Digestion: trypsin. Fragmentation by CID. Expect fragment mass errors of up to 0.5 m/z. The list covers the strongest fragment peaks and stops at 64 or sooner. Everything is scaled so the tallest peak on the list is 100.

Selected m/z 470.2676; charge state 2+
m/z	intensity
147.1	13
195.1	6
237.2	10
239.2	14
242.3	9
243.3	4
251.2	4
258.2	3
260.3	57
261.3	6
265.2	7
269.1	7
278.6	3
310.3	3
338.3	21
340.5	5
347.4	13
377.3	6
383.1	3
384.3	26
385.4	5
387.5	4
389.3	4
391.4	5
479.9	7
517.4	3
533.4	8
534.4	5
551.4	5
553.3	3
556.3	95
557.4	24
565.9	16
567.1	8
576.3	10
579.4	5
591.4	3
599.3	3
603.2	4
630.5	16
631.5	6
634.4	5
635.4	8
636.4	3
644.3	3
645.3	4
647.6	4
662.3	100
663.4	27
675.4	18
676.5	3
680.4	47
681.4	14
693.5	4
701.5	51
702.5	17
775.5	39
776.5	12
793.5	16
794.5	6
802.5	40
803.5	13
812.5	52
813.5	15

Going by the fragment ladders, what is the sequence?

The precursor m/z of 470.2676 at charge 2+ translates to a neutral mass of 938.521 Da.

y series, read from the C-terminus, starting from water plus a proton (19.018):
y1 147.1: +128.1 = K/Q
y2 260.3: +113.2 = L/I
y3 389.3: +129.0 = E
y4 517.4: +128.1 = K/Q
y5 630.5: +113.1 = L/I
y6 701.5: +71.0 = A
y7 802.5: +101.0 = T
Intact peptide (MH+) less the final y ion: 137.0 = H

The b series is read from the N-terminus and starts from a proton (1.007):
b2 239.2: +238.2 = possibly H + T (order not shown)
b3 310.3: +71.1 = A
b5 551.4: +241.1 = possibly K/Q + L/I (order not shown)
b6 680.4: +129.0 = E
b7 793.5: +113.1 = L/I
Step from the final b ion to the whole peptide (MH+ - H2O): 128.0 = K/Q

So the match is HTALQEIK, and its mass works out to 938.519 Da. Note that the steps do not separate L from I or K from Q.

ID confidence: very strong
What each peak is: 662.3: b6-H2O, 260.3: y2, 701.5: y6, 680.4: b6, 802.5: y7, 775.5: b7-H2O, 702.5: y6 13C, 630.5: y5, 793.5: b7, 681.4: b6 13C, 239.2: b2, 147.1: y1, 803.5: y7 13C, 776.5: b7-H2O 13C, 242.3: y2-H2O, 533.4: b5-H2O, 794.5: b7 13C, 631.5: y5 13C, 551.4: b5, 389.3: y3, 517.4: y4, 310.3: b3